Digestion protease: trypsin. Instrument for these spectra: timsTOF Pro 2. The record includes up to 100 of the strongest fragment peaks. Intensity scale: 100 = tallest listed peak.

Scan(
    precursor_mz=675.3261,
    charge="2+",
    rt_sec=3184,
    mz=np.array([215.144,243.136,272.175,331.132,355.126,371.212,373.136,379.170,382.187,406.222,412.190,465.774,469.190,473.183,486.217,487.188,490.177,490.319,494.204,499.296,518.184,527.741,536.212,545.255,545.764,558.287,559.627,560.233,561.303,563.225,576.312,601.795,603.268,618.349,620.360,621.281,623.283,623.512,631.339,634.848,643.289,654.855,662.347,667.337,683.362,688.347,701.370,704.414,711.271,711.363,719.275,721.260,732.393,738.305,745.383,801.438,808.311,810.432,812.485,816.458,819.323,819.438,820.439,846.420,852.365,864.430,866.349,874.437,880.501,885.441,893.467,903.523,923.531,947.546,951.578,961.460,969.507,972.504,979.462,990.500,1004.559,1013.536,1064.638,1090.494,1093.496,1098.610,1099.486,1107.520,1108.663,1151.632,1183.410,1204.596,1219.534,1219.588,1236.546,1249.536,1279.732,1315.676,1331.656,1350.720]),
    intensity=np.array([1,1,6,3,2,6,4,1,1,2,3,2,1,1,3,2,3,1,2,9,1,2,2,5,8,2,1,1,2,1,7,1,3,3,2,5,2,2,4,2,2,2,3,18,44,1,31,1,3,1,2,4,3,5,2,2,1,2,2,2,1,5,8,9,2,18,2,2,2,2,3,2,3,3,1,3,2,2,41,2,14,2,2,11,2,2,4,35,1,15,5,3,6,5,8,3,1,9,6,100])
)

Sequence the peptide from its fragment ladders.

The precursor is at m/z 675.3261, its charge is 2+, and its neutral mass is 1348.638 Da.

y ladder, read from the C-terminal end, beginning with water plus a proton (19.018):
y2 272.175: +253.157 = possibly P + R
y4 499.296: +227.121 = possibly A + R, or L/I + N, or Q + V
y? 701.370: +202.074 = possibly A + M, or C + V, or D + S
y? 864.430: +163.060 = Y
y? 979.462: +115.032 = D
y? 1107.520: +128.058 = Q
y? 1236.546: +129.026 = E
Gap between the last y ion and the whole peptide (MH+): 113.10 = L/I

Stepping through the b ions from the N-terminus, beginning from a proton (1.007):
b2 243.136: +242.129 = possibly E + L/I, or K + N
b4 486.217: +243.081 = possibly D + Q, or E + N, or G + W

Sequence with mass gaps: LEQDY<gap 202.074><gap 227.121><gap 253.157>. Read L as L or I.

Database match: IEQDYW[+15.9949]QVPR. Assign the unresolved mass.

The gap of 202.074 is W[+15.9949], calculated 202.074.
The gap of 227.121 is QV, calculated 227.127.
The gap of 253.157 is PR, calculated 253.154.
The whole peptide comes to 1348.641 Da, against 1348.638 measured.

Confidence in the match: probable, 90%
What each peak is: 979.462 y7, 1107.520 y8, 701.370 y5, 864.430 y6, 1090.494 y8-NH3, 499.296 y4, 1236.546 y9, 1219.534 y9-NH3, 272.175 y2, 545.255 y8-H2O^2+, 373.136 int(EQD), 961.460 y7-H2O, 486.217 b4, 494.204 int(YW[+15.9949]Q), 355.126 int(EQD-H2O), 243.136 b2, 469.190 b4-NH3